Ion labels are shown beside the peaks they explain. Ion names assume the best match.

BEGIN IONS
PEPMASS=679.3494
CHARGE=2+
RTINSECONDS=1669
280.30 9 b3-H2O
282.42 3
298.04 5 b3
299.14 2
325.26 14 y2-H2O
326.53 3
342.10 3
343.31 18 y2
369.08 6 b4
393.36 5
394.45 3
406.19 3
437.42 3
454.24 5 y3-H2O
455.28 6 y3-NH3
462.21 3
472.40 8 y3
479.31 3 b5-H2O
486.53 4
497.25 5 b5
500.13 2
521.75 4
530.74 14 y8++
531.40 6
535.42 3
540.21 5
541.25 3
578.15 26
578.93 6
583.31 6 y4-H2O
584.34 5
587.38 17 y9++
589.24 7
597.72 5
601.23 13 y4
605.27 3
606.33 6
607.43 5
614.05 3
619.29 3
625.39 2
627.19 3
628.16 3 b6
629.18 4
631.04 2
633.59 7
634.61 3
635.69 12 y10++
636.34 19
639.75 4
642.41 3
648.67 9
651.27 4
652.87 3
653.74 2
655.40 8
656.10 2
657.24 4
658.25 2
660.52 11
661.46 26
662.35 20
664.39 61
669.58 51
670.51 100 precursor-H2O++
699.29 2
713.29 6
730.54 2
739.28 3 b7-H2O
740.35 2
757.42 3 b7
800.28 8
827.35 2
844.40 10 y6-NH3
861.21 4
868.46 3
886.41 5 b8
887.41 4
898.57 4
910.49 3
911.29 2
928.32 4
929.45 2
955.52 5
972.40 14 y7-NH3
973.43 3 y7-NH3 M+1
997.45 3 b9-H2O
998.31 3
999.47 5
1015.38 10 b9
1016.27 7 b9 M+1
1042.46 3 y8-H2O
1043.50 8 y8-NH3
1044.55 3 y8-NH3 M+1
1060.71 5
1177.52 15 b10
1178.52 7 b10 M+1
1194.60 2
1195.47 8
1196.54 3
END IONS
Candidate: SPLAQMEEER(+6.02)R(+6.02)
Reliability: 99%
Formula: C42[13C]12H92N18O20S | Monoisotopic mass: 1356.6859 Da | Precursor error: -1.2 ppm | Explained intensity: 43% | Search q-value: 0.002 | Observed mass: 1356.684 Da | Residues the ladder does not order: none

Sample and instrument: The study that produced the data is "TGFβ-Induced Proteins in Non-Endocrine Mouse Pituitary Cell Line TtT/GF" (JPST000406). Sample source (organism): Mus musculus. The sample: strain: TtT/GF; material: cultured cells; silac mix: vehicle (light) and TGFβ (heavy); fraction: fraction 5. The peptides result from digestion with trypsin. Instrument | LTQ Orbitrap. The fragment scans are low resolution (about ±0.5 m/z).